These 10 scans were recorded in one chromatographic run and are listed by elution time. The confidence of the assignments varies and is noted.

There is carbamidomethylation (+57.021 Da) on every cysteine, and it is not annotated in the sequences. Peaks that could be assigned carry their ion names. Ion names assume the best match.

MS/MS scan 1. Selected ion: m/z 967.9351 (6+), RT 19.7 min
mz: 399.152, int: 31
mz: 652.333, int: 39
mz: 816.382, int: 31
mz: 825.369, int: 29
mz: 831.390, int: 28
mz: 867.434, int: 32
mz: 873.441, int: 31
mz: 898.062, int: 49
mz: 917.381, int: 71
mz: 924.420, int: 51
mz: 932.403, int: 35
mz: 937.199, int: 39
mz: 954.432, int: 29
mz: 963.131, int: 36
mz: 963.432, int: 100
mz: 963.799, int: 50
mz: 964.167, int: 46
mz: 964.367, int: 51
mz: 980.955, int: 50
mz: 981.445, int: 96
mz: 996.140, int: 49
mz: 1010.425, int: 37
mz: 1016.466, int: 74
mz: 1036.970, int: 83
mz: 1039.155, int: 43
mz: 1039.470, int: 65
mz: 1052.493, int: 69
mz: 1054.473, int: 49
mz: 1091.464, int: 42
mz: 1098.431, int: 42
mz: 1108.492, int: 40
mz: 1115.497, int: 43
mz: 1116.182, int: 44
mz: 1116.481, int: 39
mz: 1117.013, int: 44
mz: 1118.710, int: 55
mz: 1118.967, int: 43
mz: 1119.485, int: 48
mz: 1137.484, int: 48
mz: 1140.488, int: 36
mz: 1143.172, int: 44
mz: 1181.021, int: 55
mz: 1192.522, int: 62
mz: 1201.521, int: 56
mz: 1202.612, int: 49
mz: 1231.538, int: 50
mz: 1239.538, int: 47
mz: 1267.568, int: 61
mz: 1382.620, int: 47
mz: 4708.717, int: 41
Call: unknown
Observed mass: 5801.567 Da

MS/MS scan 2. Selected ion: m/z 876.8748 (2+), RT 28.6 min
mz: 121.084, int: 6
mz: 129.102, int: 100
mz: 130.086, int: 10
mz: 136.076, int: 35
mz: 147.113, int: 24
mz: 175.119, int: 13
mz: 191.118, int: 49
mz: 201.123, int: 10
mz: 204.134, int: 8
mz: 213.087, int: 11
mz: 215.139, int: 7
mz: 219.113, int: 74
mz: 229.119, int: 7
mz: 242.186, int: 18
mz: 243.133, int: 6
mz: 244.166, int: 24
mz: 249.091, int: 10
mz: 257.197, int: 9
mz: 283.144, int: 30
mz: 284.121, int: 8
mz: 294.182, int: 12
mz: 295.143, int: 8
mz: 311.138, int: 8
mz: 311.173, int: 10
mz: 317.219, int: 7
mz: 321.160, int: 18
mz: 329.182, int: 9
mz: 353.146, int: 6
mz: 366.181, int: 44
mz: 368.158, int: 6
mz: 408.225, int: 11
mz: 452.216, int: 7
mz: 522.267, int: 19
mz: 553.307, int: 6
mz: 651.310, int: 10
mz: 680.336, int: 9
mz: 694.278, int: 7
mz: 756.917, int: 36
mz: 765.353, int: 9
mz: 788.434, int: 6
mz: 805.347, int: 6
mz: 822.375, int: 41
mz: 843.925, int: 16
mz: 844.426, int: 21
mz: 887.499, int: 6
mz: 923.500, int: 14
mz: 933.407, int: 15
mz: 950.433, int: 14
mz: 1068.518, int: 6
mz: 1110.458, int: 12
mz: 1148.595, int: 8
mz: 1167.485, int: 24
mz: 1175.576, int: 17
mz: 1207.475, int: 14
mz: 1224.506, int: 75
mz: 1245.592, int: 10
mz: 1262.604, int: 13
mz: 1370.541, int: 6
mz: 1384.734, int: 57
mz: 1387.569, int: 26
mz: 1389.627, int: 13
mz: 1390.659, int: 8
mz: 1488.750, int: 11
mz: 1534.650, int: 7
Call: not identified
Observed mass: 1751.735 Da

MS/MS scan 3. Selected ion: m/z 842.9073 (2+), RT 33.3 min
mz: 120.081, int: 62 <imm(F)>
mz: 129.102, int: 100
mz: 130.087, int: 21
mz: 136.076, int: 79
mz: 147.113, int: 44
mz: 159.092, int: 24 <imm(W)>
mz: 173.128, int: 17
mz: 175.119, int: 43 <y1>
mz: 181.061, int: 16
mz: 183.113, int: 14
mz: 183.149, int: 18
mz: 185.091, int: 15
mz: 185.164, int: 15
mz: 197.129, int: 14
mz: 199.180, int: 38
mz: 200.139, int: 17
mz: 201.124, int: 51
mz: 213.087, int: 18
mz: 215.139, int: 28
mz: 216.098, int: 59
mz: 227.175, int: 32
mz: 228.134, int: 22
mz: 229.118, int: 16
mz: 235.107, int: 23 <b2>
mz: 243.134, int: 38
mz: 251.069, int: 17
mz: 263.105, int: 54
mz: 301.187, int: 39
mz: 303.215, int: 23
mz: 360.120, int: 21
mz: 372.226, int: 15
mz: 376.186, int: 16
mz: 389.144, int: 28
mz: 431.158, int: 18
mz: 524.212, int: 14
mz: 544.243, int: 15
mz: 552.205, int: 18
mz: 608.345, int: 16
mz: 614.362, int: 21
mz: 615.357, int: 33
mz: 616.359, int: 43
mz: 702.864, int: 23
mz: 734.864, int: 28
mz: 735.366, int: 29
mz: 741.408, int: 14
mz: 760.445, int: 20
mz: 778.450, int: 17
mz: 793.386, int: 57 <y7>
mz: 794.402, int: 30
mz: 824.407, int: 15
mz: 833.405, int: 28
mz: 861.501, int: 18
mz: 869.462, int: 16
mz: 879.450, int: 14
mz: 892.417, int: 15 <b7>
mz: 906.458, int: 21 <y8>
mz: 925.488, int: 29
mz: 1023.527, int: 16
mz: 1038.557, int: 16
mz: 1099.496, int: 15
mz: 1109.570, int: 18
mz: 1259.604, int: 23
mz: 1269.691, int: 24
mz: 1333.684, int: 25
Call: FSDWDKLPTGFESR
Probability: 0.35
Not ruled out: none in contention
Observed mass: 1683.800 Da

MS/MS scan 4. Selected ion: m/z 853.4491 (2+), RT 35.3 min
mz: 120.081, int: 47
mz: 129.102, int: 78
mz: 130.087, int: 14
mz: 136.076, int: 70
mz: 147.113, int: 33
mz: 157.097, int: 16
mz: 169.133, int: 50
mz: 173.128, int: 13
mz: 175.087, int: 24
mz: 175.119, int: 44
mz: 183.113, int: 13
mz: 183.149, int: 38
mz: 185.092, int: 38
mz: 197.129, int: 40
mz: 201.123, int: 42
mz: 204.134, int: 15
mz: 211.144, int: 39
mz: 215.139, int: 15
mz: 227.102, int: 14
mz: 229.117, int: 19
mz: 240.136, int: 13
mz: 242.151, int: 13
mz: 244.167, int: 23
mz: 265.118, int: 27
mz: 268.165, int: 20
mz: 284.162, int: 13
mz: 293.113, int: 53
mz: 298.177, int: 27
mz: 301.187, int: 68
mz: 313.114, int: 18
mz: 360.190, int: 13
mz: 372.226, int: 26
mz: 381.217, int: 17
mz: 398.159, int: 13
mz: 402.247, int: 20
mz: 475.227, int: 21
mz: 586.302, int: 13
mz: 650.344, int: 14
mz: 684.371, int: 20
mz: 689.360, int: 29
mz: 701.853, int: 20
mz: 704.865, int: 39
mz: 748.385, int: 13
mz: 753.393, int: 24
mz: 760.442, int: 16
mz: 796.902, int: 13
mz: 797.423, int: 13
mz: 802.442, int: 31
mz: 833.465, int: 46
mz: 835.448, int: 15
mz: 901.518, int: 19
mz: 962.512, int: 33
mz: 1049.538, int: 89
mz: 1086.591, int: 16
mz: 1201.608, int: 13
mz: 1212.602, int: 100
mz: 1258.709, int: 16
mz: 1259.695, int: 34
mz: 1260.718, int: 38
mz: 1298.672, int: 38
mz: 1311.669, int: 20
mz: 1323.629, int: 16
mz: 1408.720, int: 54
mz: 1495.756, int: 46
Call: unassigned
Observed mass: 1704.884 Da

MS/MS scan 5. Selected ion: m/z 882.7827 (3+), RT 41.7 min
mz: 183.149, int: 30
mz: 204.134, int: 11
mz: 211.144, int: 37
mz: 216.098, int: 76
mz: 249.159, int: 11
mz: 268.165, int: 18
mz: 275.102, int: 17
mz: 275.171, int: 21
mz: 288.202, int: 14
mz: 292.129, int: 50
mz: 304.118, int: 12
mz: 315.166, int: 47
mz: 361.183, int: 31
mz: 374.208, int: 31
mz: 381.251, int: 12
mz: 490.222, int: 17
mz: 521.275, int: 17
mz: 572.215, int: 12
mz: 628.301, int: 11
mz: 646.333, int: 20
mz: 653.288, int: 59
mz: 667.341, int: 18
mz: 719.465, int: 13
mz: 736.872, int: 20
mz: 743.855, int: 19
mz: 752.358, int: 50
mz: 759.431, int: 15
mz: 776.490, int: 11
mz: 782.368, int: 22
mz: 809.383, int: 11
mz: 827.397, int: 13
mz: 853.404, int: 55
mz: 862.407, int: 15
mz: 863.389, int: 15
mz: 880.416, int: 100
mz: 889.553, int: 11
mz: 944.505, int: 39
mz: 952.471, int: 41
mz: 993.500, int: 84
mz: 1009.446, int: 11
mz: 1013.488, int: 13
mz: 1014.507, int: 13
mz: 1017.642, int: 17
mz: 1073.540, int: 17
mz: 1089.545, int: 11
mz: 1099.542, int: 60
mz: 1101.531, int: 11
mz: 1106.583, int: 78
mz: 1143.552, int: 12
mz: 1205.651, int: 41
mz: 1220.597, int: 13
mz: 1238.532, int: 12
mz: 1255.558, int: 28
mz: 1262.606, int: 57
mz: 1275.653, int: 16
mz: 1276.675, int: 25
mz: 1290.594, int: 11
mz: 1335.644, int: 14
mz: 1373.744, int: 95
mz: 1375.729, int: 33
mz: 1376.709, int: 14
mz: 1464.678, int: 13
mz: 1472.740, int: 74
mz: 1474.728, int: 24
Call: no confident match
Observed mass: 2645.326 Da
Part of the spectrum fits: YQPLYFVADSFQSAK, charge 2, m/z 882.43; its peaks: b2 292.129, y6 667.341, y7 782.368, y8 853.404, y9 952.471, y10 1099.542, y11 1262.606, y13 1472.740

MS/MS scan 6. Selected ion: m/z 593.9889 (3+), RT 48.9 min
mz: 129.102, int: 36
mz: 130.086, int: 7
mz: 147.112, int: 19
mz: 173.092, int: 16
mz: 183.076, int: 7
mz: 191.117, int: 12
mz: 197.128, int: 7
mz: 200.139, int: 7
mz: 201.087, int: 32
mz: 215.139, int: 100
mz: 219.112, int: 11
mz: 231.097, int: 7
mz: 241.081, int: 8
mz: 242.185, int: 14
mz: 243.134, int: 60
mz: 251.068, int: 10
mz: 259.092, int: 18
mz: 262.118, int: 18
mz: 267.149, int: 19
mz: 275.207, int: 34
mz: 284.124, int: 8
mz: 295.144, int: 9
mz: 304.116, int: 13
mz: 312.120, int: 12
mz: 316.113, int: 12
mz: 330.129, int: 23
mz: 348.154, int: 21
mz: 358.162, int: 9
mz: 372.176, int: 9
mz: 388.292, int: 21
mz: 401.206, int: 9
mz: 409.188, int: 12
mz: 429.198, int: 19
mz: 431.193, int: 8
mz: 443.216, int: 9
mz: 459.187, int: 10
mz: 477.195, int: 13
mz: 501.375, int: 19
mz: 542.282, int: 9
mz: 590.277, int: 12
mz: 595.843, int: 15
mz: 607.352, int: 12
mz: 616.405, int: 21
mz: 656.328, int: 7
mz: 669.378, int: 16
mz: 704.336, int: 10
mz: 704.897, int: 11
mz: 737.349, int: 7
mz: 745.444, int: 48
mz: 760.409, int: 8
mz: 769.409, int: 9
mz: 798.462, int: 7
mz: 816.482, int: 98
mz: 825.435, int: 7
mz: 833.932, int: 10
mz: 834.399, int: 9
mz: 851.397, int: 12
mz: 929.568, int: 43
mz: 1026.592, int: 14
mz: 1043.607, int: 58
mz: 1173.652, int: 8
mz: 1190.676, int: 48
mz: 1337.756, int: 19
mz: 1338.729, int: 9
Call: unknown
Observed mass: 1778.945 Da

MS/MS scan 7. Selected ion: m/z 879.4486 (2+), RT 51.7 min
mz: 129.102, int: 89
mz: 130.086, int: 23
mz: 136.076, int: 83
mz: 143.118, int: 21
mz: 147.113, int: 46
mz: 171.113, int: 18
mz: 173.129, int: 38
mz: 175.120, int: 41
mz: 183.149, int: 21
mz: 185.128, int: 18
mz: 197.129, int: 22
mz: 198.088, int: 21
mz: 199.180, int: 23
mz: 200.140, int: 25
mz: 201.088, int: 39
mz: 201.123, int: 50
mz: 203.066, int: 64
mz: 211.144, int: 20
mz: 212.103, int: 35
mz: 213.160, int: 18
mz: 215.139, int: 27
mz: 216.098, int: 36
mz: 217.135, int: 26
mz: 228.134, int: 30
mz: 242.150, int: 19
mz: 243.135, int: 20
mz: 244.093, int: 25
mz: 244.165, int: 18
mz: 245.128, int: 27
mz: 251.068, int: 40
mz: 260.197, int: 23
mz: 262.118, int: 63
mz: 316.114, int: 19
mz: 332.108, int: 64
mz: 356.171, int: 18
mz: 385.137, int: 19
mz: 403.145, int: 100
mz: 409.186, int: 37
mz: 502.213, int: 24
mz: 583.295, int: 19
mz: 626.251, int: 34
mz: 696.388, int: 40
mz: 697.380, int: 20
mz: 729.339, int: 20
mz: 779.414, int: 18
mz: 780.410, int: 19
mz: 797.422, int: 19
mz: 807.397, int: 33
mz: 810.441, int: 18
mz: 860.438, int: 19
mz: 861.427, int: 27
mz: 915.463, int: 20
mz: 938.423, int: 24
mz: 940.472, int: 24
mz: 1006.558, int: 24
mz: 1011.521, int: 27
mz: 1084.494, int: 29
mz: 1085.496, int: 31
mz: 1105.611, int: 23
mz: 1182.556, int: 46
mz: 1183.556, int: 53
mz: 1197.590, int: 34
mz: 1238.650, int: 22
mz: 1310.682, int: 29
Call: no confident match
Observed mass: 1756.883 Da

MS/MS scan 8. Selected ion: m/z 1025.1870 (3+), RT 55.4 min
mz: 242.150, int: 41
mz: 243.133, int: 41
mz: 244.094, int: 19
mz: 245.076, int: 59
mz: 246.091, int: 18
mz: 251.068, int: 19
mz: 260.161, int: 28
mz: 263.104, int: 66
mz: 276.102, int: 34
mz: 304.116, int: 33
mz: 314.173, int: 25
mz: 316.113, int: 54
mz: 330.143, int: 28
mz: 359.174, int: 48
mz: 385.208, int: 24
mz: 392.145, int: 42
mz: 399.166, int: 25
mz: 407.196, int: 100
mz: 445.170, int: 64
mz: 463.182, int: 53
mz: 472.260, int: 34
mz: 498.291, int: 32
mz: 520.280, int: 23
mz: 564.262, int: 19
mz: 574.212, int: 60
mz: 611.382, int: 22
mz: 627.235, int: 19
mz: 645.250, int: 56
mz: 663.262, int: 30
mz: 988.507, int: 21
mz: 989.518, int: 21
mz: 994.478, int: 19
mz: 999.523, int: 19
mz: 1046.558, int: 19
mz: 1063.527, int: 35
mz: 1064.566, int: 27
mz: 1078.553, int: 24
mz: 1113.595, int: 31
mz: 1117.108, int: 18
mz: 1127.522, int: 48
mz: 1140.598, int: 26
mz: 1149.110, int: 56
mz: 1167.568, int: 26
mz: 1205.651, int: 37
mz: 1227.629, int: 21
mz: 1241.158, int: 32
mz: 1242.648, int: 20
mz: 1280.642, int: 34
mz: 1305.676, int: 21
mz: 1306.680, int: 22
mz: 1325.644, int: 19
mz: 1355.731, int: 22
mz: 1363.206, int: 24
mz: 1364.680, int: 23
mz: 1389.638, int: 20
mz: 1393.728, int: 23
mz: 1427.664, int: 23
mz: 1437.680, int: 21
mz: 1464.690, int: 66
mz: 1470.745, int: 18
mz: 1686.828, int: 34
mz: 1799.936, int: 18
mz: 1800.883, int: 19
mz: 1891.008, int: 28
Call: no peptide assigned
Observed mass: 3072.539 Da

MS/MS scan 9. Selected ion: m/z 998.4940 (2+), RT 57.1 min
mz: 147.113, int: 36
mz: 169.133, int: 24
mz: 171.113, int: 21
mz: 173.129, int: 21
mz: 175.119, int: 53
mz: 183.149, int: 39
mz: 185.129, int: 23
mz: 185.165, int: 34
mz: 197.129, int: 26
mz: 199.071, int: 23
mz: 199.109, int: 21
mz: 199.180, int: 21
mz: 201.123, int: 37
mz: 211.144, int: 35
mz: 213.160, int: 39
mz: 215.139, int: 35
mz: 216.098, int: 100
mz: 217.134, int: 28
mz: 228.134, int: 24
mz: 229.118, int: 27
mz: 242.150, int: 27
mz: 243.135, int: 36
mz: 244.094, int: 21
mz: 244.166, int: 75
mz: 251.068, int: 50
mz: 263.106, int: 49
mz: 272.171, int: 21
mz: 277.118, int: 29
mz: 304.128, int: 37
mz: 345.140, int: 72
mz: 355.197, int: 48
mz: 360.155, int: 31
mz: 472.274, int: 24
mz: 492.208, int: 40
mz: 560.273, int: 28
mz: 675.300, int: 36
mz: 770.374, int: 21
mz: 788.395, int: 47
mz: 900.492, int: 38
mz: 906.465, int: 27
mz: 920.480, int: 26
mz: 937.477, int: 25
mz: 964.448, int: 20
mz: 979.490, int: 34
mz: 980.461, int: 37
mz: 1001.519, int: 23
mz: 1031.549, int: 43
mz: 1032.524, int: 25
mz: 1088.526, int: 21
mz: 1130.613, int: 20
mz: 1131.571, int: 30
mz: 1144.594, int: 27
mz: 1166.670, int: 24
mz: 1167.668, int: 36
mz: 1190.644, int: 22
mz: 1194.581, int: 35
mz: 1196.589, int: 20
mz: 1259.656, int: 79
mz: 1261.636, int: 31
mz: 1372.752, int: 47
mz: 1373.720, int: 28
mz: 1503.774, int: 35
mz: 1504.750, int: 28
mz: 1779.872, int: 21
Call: unidentified
Observed mass: 1994.973 Da

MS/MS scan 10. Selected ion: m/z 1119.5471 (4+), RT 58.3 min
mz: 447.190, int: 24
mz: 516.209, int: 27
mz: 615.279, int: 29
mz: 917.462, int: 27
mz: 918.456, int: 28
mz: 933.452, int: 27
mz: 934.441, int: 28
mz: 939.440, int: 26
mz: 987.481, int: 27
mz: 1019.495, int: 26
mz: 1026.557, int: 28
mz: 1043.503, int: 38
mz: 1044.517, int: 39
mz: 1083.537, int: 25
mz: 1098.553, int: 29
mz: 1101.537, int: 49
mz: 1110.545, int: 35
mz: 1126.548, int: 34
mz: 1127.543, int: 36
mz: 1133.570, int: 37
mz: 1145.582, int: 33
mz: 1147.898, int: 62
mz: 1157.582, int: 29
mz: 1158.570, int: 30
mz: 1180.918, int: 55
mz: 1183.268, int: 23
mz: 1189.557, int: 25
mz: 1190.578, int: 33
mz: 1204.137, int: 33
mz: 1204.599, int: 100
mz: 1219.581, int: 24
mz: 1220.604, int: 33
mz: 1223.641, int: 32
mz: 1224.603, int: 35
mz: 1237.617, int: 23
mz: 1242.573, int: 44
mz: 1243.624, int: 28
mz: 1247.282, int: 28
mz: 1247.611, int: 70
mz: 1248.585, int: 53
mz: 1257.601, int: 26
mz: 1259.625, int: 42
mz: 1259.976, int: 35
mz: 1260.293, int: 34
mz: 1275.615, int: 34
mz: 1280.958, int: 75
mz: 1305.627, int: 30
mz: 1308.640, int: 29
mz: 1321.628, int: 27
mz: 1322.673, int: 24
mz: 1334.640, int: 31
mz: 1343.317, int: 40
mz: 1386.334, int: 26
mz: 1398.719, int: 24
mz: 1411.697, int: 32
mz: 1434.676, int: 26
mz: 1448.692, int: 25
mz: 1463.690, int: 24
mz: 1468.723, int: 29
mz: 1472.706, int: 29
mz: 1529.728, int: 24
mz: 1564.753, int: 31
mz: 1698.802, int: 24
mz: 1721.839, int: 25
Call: unassigned
Observed mass: 4474.159 Da

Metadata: Biological source: Pocillopora acuta. The study asks which coral proteins change at the onset of metamorphosis, from swimming planula to the metamorphosis-committed settler (stage 4). Pools of larvae from distinct brooding Pocillopora acuta parent colonies were sampled at both stages to consider maternal carry-over effects. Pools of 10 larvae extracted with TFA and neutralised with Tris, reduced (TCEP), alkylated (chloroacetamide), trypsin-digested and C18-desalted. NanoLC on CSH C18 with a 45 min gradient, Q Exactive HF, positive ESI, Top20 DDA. Experimental condition: material: whole larvae (pool of 10); time: planula larva. Proteins were digested with trypsin. Spectra were acquired by HCD fragmentation; the instrument was Q Exactive HF.